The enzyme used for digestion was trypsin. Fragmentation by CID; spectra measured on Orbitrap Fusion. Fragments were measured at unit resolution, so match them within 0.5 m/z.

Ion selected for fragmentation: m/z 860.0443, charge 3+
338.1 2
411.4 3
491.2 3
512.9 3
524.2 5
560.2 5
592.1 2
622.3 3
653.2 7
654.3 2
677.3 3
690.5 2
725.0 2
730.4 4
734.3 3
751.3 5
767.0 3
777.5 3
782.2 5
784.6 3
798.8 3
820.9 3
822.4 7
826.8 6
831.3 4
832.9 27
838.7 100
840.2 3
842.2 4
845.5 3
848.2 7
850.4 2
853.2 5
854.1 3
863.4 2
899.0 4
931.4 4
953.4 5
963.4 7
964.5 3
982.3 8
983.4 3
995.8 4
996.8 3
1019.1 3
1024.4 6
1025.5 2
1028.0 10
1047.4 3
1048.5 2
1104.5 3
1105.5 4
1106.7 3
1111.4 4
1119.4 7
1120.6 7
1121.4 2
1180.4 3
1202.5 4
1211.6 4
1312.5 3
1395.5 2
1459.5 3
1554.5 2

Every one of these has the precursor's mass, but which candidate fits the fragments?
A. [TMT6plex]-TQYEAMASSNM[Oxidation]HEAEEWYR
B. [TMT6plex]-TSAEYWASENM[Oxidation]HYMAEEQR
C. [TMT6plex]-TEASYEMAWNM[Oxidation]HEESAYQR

Option: A; peptide: [TMT6plex]-TQYEAMASSNM[Oxidation]HEAEEWYR. Matched b and y ions: 27 for A, 3 for B and 4 for C.

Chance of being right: 0.99
Assignments:
y2: 338.1
y3: 524.2
b3: 622.3
y4: 653.2
y4 13C: 654.3
b11++: 730.4
b4: 751.3
y5: 782.2
b12++: 798.8
b5: 822.4
y6: 853.2
y6 13C: 854.1
b13++: 863.4
b14++: 899.0
b6: 953.4
b15++: 963.4
y7: 982.3
y7 13C: 983.4
b7: 1024.4
b7 13C: 1025.5
b16++: 1028.0
b8: 1111.4
y8: 1119.4
b9-H2O: 1180.4
b18++: 1202.5
b10: 1312.5
b11: 1459.5
y12: 1554.5